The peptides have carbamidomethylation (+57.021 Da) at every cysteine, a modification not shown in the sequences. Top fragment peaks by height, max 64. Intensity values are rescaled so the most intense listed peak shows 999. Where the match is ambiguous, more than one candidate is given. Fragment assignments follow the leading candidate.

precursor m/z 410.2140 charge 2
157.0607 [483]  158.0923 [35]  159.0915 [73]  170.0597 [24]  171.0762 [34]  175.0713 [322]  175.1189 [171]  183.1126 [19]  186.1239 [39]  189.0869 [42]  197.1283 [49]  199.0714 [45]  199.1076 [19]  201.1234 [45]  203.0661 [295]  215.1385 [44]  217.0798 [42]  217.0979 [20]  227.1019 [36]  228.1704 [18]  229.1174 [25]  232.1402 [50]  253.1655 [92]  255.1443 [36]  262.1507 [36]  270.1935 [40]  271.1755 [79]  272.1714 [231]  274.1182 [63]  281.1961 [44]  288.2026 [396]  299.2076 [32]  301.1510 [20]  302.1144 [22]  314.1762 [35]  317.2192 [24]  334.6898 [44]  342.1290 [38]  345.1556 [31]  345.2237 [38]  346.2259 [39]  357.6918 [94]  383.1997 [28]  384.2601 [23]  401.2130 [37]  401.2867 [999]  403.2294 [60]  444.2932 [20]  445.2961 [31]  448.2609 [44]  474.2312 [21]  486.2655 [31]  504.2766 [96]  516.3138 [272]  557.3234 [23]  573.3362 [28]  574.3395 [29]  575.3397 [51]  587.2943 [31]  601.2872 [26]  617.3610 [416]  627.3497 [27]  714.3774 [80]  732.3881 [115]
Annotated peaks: 288.20 is y2 +RL, 401.29 is y3 +L, 516.31 is y4 +D, 617.36 is y5 +T, 732.39 is y6 +D, 203.07 is b2 +SD, 270.19 is y2-H2O, 271.18 is y2-NH3, 384.26 is y3-NH3, 714.38 is y6-H2O, 357.69 is y6-H2O++, 175.07 is a2, 401.21 is precursor-H2O++, 189.09 is internal DT-CO, 199.07 is internal DT-H2O, 201.12 is internal DL-CO, 217.08 is internal DT, 229.12 is internal DL, 486.27 is internal TDLR
Rank 1: SDTDLRL - secure
Mods: none
Monoisotopic mass: 818.4134 Da
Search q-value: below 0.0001
Precursor neutral mass: 818.413 Da
Stretches of unproven order: R6-L7

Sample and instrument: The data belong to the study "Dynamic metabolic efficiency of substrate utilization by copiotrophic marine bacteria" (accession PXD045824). Organisms in this study: Alteromonas macleodii and Ruegeria pomeroyi DSS-3. Sample conditions: strain: DSS-3; material: cells; medium: acetate. Enzymatic digestion was performed using trypsin. Data acquired on Orbitrap Fusion.